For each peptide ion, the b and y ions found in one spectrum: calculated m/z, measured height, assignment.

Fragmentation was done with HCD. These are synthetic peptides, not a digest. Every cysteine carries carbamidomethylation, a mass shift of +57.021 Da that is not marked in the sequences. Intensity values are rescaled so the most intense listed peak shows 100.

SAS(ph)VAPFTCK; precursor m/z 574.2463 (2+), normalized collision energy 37
147.113: 18% = y(1)
159.076: 21% = b(2)
307.143: 38% = y(2)
326.075: 8% = b(3)
326.660: 22% = y(5)²⁺
362.178: 4% = y(6)²⁺
408.191: 47% = y(3)
555.260: 22% = y(4)
652.312: 100% = y(5)
723.349: 47% = y(6)
740.302: 2% = b(7)
822.418: 4% = y(7)

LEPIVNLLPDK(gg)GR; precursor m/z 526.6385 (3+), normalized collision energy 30
175.119: 1% = y(1)
232.140: 1% = y(2)
243.134: 15% = b(2)
343.683: 28% = y(5)²⁺
400.225: 1% = y(6)²⁺
474.278: 9% = y(3)
552.339: 2% = b(5)
589.305: 4% = y(4)
666.382: 10% = b(6)
668.391: 16% = y(11)²⁺
686.358: 100% = y(5)
779.466: 10% = b(7)
799.442: 11% = y(6)
912.526: 4% = y(7)
1026.569: 8% = y(8)
1125.637: 7% = y(9)

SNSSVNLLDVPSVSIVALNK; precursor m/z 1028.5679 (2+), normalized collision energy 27
202.082: 5% = b(2)
261.156: 7% = y(2)
289.114: 2% = b(3)
374.240: 6% = y(3)
376.146: 2% = b(4)
445.277: 17% = y(4)
475.215: 4% = b(5)
544.345: 16% = y(5)
589.258: 5% = b(6)
657.429: 2% = y(6)
702.342: 16% = b(7)
744.461: 9% = y(7)
815.426: 4% = b(8)
843.530: 5% = y(8)
930.453: 4% = b(9)
1027.615: 100% = y(10)
1029.521: 16% = b(10)
1126.683: 22% = y(11)
1241.710: 39% = y(12)
1354.794: 33% = y(13)
1467.878: 9% = y(14)
1581.921: 17% = y(15)
1680.990: 2% = y(16)

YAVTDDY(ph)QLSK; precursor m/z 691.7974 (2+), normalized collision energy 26
147.113: 4% = y(1)
234.145: 7% = y(2)
235.108: 71% = b(2)
334.176: 18% = b(3)
347.229: 3% = y(3)
435.224: 6% = b(4)
475.287: 2% = y(4)
525.213: 12% = y(8)²⁺
550.251: 2% = b(5)
574.747: 33% = y(9)²⁺
610.266: 5% = y(10)²⁺
718.317: 7% = y(5)
833.344: 14% = y(6)
948.371: 38% = y(7)
1049.419: 100% = y(8)
1148.487: 36% = y(9)
1219.524: 8% = y(10)

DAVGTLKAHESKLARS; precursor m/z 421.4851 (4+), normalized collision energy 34
106.050: 100% = y(1)
187.071: 33% = b(2)
262.151: 5% = y(2)
287.687: 8% = y(5)²⁺
331.203: 14% = y(6)²⁺
333.188: 16% = y(3)
395.725: 4% = y(7)²⁺
413.910: 6% = y(11)³⁺
446.272: 36% = y(4)
447.593: 5% = y(12)³⁺
464.254: 21% = y(8)²⁺
466.600: 46% = y(13)³⁺
499.623: 21% = y(14)³⁺
499.773: 28% = y(9)²⁺
563.820: 38% = y(10)²⁺
574.367: 12% = y(5)
620.362: 30% = y(11)²⁺
661.399: 24% = y(6)
670.886: 7% = y(12)²⁺
699.397: 44% = y(13)²⁺
790.442: 16% = y(7)
927.501: 8% = y(8)
998.538: 9% = y(9)

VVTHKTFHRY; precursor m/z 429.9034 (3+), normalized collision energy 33
199.144: 12% = b(2)
238.124: 6% = y(3)²⁺
338.182: 17% = y(2)
426.230: 9% = y(6)²⁺
475.241: 20% = y(3)
494.759: 47% = y(7)²⁺
545.283: 40% = y(8)²⁺
594.817: 21% = y(9)²⁺
622.310: 29% = y(4)
723.357: 100% = y(5)
851.452: 100% = y(6)
988.511: 8% = y(7)

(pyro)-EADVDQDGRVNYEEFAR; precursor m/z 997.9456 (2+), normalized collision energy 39
175.119: 48% = y(1)
183.076: 4% = b(2)
246.156: 7% = y(2)
298.103: 11% = b(3)
393.224: 28% = y(3)
397.172: 11% = b(4)
512.199: 6% = b(5)
522.267: 21% = y(4)
592.296: 2% = y(9)²⁺
620.807: 100% = y(10)²⁺
651.310: 11% = y(5)
678.321: 11% = y(11)²⁺
742.350: 30% = y(12)²⁺
814.373: 12% = y(6)
849.398: 16% = y(14)²⁺
928.416: 24% = y(7)
968.407: 4% = b(9)
1027.484: 18% = y(8)
1067.475: 2% = b(10)
1181.518: 7% = b(11)
1473.624: 4% = b(13)
1602.667: 4% = b(14)

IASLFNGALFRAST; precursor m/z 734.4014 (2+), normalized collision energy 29
120.066: 4% = y(1)
185.128: 51% = b(2)
207.098: 6% = y(2)
272.160: 67% = b(3)
278.135: 2% = y(3)
385.245: 12% = b(4)
434.236: 26% = y(4)
532.313: 7% = b(5)
542.283: 6% = y(10)²⁺
581.304: 39% = y(5)
598.825: 2% = y(11)²⁺
631.356: 3% = b(12)²⁺
642.341: 5% = y(12)²⁺
646.356: 5% = b(6)
674.872: 3% = b(13)²⁺
677.859: 1% = y(13)²⁺
694.388: 40% = y(6)
703.377: 5% = b(7)
765.425: 21% = y(7)
774.414: 2% = b(8)
822.447: 74% = y(8)
887.499: 2% = b(9)
936.490: 100% = y(9)
1083.558: 97% = y(10)
1190.668: 4% = b(11)
1196.642: 14% = y(11)
1261.705: 2% = b(12)
1283.674: 33% = y(12)
1354.711: 11% = y(13)

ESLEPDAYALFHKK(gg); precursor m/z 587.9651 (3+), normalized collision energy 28
217.082: 3% = b(2)
261.156: 3% = y(1)
330.166: 2% = b(3)
389.251: 4% = y(2)
429.253: 1% = y(6)²⁺
459.209: 1% = b(4)
510.785: 2% = y(7)²⁺
526.310: 5% = y(3)
546.303: 6% = y(8)²⁺
603.817: 5% = y(9)²⁺
652.343: 100% = y(10)²⁺
673.378: 7% = y(4)
716.865: 7% = y(11)²⁺
773.407: 4% = y(12)²⁺
786.462: 4% = y(5)
816.923: 1% = y(13)²⁺
857.499: 5% = y(6)
1020.562: 2% = y(7)
1091.600: 1% = y(8)

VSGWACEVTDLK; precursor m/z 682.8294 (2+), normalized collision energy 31
147.113: 50% = y(1)
187.108: 25% = b(2)
244.129: 9% = b(3)
260.197: 32% = y(2)
375.224: 16% = y(3)
430.208: 9% = b(4)
432.710: 4% = y(7)²⁺
476.271: 32% = y(4)
501.246: 7% = b(5)
561.268: 9% = y(9)²⁺
575.340: 21% = y(5)
704.383: 23% = y(6)
790.319: 4% = b(7)
864.413: 63% = y(7)
935.450: 100% = y(8)
1121.530: 8% = y(9)
1178.551: 25% = y(10)
1265.583: 17% = y(11)

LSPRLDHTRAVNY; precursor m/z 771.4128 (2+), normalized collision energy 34
182.081: 3% = y(1)
201.123: 10% = b(2)
296.124: 11% = y(2)
410.227: 3% = b(7)²⁺
454.277: 14% = b(4)
460.751: 3% = b(8)²⁺
538.802: 19% = b(9)²⁺
567.361: 4% = b(5)
574.320: 8% = b(10)²⁺
622.331: 7% = y(5)
623.854: 10% = b(11)²⁺
671.355: 24% = y(11)²⁺
680.876: 29% = b(12)²⁺
682.388: 100% = b(6)
714.871: 7% = y(12)²⁺
723.378: 11% = y(6)
819.447: 10% = b(7)
860.437: 87% = y(7)
920.495: 3% = b(8)
975.464: 16% = y(8)
1088.548: 19% = y(9)

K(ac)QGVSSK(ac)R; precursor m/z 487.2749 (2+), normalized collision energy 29
175.119: 5% = y(1)
299.171: 33% = b(2)
356.193: 8% = b(3)
432.257: 5% = y(3)
455.261: 6% = b(4)
519.289: 26% = y(4)
618.357: 7% = y(5)
675.378: 100% = y(6)
803.437: 17% = y(7)

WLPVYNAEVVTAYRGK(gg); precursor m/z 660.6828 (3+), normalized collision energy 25
261.156: 3% = y(1)
300.171: 23% = b(2)
318.177: 3% = y(2)
354.693: 1% = y(5)²⁺
405.217: 7% = y(6)²⁺
454.751: 4% = y(7)²⁺
474.278: 3% = y(3)
496.292: 1% = b(4)
637.342: 17% = y(4)
661.347: 54% = y(11)²⁺
708.379: 17% = y(5)
742.878: 5% = y(12)²⁺
792.412: 2% = y(13)²⁺
809.426: 39% = y(6)
831.936: 2% = b(14)²⁺
840.939: 100% = y(14)²⁺
844.435: 1% = b(7)
897.481: 2% = y(15)²⁺
908.495: 19% = y(7)
973.478: 5% = b(8)
1007.563: 9% = y(8)
1072.546: 3% = b(9)
1136.606: 5% = y(9)
1207.643: 3% = y(10)
1321.686: 2% = y(11)
1484.749: 1% = y(12)

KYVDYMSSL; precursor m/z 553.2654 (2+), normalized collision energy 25
132.102: 70% = y(1)
219.134: 100% = y(2)
306.166: 33% = y(3)
391.234: 22% = b(3)
437.206: 13% = y(4)
506.261: 16% = b(4)
669.324: 50% = b(5)
800.365: 83% = b(6)
887.397: 77% = b(7)
974.429: 66% = b(8)